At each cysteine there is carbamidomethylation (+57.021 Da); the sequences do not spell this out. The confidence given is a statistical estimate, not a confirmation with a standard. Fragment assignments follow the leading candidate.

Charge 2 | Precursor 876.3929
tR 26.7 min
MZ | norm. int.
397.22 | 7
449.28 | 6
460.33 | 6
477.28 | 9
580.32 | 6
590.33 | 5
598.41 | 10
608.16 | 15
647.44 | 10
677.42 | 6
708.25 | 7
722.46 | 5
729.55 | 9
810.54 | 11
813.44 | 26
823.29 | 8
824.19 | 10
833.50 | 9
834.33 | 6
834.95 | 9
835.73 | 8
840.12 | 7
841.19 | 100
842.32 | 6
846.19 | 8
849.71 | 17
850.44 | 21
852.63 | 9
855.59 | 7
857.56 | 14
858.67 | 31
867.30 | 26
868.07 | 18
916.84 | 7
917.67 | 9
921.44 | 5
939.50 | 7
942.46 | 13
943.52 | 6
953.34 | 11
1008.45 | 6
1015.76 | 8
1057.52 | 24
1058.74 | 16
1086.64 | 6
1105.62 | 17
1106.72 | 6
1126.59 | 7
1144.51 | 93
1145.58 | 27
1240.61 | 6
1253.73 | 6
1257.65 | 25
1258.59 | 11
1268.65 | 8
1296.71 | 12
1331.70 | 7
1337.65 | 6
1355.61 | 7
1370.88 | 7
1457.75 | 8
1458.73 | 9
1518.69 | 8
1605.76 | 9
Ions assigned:
397.22 y3
598.41 y5
813.44 y7
942.46 y8
1057.52 y9
1144.51 y10
1257.65 y11
1457.75 y13
729.55 y13²⁺
810.54 b7
939.50 b8
1268.65 b11
1355.61 b12
1518.69 b13
1605.76 b14
477.28 b4-H2O
590.33 b5-H2O
677.42 b6-H2O
921.44 b8-H2O
1008.45 b9-H2O
1337.65 b12-H2O
867.30 precursor-H2O²⁺
943.52 y8 13C
1145.58 y10 13C
1258.59 y11 13C
Candidate sequences:
1. MYSLISDESQNSYSK (99%)
Theoretical neutral mass: 1750.7720 Da
Stretches of unproven order: M1-Y2, S3-L4, S9-Q10

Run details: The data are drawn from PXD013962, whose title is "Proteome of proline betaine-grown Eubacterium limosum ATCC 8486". Sample organism: Eubacterium limosum. enzyme=trypsin. The instrument was Orbitrap Fusion. Fragment masses are of low resolution, good to about 0.5 m/z.